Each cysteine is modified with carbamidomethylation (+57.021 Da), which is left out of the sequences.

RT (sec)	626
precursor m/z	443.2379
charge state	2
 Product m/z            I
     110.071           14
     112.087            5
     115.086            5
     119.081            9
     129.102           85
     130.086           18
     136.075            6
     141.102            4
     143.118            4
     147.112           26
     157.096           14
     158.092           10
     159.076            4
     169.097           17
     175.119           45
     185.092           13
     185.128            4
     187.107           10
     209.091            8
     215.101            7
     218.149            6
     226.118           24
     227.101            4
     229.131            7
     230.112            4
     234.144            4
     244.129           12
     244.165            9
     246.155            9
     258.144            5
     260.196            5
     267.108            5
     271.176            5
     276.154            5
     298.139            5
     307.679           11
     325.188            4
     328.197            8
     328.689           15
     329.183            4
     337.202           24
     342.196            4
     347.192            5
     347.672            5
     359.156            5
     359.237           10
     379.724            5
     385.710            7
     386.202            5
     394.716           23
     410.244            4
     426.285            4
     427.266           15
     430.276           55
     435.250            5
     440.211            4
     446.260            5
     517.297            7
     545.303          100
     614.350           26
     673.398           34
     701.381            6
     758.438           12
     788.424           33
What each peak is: 147.112 is y1, 244.165 is y2, 446.260 is y4, 517.297 is y5, 614.350 is y6, 307.679 is y6++, 701.381 is y7, 185.092 is b2, 440.211 is b5, 129.102 is y1-H2O, 130.086 is y1-NH3, 157.096 is a2, 244.129 is a3
Putative peptide: SPSPATTPK
Chance of being right: 0.99
Bond coverage: 6 of 8 | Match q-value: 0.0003 | Neutral mass: 884.461 Da | Residues whose order the peaks leave open: S1-P2

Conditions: Proteins were subjected to digestion with trypsin. Note that the data were acquired on Q Exactive with HCD fragmentation.